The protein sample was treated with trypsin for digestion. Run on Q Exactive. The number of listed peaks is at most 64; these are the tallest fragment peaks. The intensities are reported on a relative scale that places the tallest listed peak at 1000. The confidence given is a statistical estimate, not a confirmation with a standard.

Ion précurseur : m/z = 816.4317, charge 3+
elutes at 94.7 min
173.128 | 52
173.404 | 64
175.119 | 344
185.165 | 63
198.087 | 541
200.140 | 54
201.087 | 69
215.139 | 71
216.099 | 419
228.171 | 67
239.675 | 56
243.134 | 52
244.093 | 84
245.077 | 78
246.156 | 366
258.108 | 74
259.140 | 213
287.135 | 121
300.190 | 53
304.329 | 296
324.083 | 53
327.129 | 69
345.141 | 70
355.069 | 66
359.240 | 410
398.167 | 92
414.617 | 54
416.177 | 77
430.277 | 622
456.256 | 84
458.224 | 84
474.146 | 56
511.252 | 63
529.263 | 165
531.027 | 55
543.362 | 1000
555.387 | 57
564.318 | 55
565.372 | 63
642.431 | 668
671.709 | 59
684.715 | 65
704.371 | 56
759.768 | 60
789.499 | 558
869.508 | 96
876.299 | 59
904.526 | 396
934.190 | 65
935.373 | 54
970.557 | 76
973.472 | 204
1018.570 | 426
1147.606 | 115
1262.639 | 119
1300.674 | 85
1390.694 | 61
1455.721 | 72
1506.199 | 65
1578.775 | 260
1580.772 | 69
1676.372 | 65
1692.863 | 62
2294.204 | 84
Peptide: ASGAELVKITSQDENDFVLALAR
Match probability: 99%
Close rivals: n/a
Mods: none; Intensity explained: 77%; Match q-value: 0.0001; Neutral mass: 2446.273 Da; Order not shown by the fragments: A1-G3, V7-I9
Annotation:
175.119 y1+
246.156 y2+
359.240 y3+
430.277 y4+
543.362 y5+
642.431 y6+
789.499 y7+
904.526 y8+
1018.570 y9+
1147.606 y10+
1262.639 y11+
1390.694 y12+
1578.775 y14+
216.099 b3+
287.135 b4+
416.177 b5+
529.263 b6+
869.508 b9+
970.557 b10+
1300.674 b13+
198.087 b3-H2O+
398.167 b5-H2O+
511.252 b6-H2O+
259.140 a4+
201.087 internal AE
215.139 internal IT
228.171 internal VK
243.134 internal EL
244.093 internal QD
245.077 internal DE
258.108 internal GAE
345.141 internal SGAE
474.146 internal DEND